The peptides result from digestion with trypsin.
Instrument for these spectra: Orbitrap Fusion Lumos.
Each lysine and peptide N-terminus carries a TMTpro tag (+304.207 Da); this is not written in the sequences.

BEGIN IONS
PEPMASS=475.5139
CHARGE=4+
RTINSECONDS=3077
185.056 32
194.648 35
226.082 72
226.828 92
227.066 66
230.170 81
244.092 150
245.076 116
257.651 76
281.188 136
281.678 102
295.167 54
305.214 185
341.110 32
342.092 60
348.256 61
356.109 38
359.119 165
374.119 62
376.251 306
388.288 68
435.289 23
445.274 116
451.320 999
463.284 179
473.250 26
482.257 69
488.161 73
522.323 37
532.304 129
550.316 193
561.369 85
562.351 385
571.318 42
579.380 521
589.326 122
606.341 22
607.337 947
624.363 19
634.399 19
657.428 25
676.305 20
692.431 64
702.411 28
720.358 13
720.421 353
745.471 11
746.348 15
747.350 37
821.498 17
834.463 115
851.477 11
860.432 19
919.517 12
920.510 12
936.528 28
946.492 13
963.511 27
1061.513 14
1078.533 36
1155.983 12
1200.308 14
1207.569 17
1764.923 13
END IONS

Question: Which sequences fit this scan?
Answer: ASSGLNEDEIQK - very high, 99%

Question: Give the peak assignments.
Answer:
- 226.08: int NE-18
- 227.07: int ED-18
- 244.09: int NE
- 245.08: int ED
- 281.68: y2-17^2
- 305.21: tag ion
- 341.11: int NED-18
- 348.26: a1
- 356.11: int EDE-18
- 359.12: int NED
- 374.12: int EDE
- 376.25: b1
- 435.29: a2
- 445.27: b2-18
- 451.32: y1
- 463.28: b2
- 488.16: int NEDE
- 522.32: a3
- 532.30: b3-18
- 550.32: b3
- 561.37: y2-18
- 562.35: y2-17
- 579.38: y2
- 589.33: b4-18
- 607.34: b4
- 692.43: a5
- 702.41: b5-18
- 720.42: b5
- 821.50: y4
- 834.46: b6
- 936.53: y5
- 963.51: b7
- 1061.51: b8-17
- 1078.53: b8
- 1207.57: b9

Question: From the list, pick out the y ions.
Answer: y1, y2, y4 and y5.

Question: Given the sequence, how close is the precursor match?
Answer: Compared with the calculated m/z (475.5133), the error amounts to +1.2 ppm.

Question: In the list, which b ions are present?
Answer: b1, b2, b3, b4, b5, b6, b7, b8 and b9.